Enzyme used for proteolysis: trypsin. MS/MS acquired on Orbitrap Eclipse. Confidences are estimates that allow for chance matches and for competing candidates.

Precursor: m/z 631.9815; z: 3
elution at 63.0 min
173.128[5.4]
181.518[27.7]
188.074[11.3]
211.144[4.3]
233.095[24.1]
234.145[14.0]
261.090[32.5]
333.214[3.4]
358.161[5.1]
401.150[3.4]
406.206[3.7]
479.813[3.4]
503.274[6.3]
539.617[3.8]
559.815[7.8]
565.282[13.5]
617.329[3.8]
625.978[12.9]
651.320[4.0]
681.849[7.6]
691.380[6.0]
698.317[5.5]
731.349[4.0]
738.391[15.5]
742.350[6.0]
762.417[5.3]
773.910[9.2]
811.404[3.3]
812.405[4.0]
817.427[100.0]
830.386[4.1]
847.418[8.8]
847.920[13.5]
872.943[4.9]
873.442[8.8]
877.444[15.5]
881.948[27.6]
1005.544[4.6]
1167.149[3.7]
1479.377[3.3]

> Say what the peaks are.
234.145 -> y2 +SK | 333.214 -> y3 +V | 691.380 -> y7 | 762.417 -> y8 +A | 877.444 -> y9 +D | 1005.544 -> y10 +K | 503.274 -> y10(2+) | 559.815 -> y11(2+) +L | 617.329 -> y12(2+) +D | 681.849 -> y13(2+) +E | 738.391 -> y14(2+) +L | 773.910 -> y15(2+) +A | 817.427 -> y16(2+) +S | 881.948 -> y17(2+) +E | 261.090 -> b2 +ME | 872.943 -> y17-H2O(2+) | 873.442 -> y17-NH3(2+) | 401.150 -> b4-H2O | 233.095 -> a2 | 625.978 -> prec-H2O(3+) | 358.161 -> LED internal

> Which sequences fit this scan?
1. MESALEDLKDAGMGLVSK, very strong, 99%

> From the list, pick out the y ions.
y2, y3, y7, y8, y9, y10, y11, y12, y13, y14, y15, y16 and y17.

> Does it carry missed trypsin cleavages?
1 altogether: after K9.